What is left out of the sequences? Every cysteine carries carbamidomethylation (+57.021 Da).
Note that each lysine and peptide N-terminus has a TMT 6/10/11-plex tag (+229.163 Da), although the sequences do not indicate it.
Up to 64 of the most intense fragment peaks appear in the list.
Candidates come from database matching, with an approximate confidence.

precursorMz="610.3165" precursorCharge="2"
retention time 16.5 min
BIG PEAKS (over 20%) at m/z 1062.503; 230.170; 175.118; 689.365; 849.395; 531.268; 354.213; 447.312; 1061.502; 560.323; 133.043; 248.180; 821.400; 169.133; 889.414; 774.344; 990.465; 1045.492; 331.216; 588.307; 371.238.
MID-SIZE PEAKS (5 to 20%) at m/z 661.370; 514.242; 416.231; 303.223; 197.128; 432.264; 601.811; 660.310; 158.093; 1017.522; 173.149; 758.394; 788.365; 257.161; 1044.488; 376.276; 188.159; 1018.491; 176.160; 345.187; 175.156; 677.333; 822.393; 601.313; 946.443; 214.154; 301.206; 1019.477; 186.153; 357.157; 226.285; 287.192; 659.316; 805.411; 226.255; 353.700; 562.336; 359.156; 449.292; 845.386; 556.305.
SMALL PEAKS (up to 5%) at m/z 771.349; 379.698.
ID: TTQECPVR
Posterior probability: 0.99
Formula: C47[13C]4H87N14[15N]O17S
Monoisotopic mass: 1218.6230 Da
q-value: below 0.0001
From protein: Protein WWC2 (WWC2, Q6AWC2)
Position in protein: 1057-1064
Protein's organism: Homo sapiens
Measured neutral mass: 1218.618 Da
Ion assignments:
  133.043 imm. C(cam)
  158.093 y1-NH3
  169.133 internal PV-CO
  175.118 y1
  197.128 internal PV
  230.170 tag ion
  257.161 y2-NH3
  303.223 a1
  331.216 b1
  354.213 y3-NH3
  357.157 internal CPV
  359.156 internal TQE
  371.238 y3
  432.264 b2
  514.242 y4-NH3
  531.268 y4
  560.323 b3
  601.313 p-H2O²⁺
  660.310 y5
  661.370 a4
  689.365 b4
  771.349 y6-NH3
  788.365 y6
  821.400 a5
  849.395 b5
  889.414 y7
  946.443 b6

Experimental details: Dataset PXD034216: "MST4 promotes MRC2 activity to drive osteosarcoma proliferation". Sample: Homo sapiens. The sample: strain: SaOS-2; material: osteosarcoma cells; tmt mix: MST4 overexpression and empty vector control, three replicates each. Protease used: trypsin. How were the spectra acquired? On Orbitrap Fusion, using HCD.